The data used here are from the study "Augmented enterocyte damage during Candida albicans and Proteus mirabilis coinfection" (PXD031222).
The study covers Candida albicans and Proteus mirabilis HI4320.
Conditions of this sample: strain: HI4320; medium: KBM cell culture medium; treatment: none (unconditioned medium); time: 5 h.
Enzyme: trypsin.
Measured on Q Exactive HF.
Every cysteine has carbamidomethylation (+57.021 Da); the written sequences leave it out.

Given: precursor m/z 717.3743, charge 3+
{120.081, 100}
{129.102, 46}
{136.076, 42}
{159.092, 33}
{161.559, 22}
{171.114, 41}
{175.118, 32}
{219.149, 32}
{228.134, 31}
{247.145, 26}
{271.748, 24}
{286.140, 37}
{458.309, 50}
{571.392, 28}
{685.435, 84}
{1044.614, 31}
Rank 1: DGIFVEDKDSPYVNIIVAR
Match confidence: 0.90
Molecular formula: C97H152N24O31
Calculated mass: 2149.1055 Da
Error: -2.1 ppm
Matched intensity: 81%
Cleavages seen: 6 of 18
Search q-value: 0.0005
Protein match: Lipoprotein (metQ, B4F246)
Position in protein: 216-234
Protein's organism: Proteus mirabilis
Precursor neutral mass: 2149.101 Da
Explained peaks: y_1 175.12, y_4 458.31, y_5 571.39, y_6 685.44, y_9 1044.61, b_3 286.14, int(GI) 171.11, int(FV-CO) 219.15, int(NI) 228.13, int(FV) 247.15, imm(F) 120.08, imm(Y) 136.08